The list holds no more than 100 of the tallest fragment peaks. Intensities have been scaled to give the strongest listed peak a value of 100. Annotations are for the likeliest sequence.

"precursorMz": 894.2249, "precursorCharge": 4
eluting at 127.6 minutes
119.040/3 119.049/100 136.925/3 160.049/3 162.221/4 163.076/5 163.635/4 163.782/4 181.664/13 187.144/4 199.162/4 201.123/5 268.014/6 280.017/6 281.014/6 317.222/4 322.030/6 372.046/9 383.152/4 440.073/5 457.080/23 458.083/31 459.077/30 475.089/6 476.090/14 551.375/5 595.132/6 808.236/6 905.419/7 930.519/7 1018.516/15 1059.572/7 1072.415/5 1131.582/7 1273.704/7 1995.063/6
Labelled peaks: y3 (317.222); y9 (930.519); y10 (1059.572); y12 (1273.704); b8 (905.419); b9 (1018.516); b10 (1131.582)
Ranked matches:
  KAM(+15.99)LQDMAILTGGQVISEEVGLTLENADLSLLGK	30%
  KAMLQDM(+15.99)AILTGGQVISEEVGLTLENADLSLLGK	25%
The doubt is over which residue is modified.

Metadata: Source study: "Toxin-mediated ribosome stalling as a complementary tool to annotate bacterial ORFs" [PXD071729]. Sample species: Mycobacterium tuberculosis H37Rv. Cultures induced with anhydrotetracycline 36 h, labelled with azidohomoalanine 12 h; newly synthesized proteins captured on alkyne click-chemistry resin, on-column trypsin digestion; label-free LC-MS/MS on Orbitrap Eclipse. The peptides come from proteins digested with trypsin. Spectra were acquired on Orbitrap Eclipse.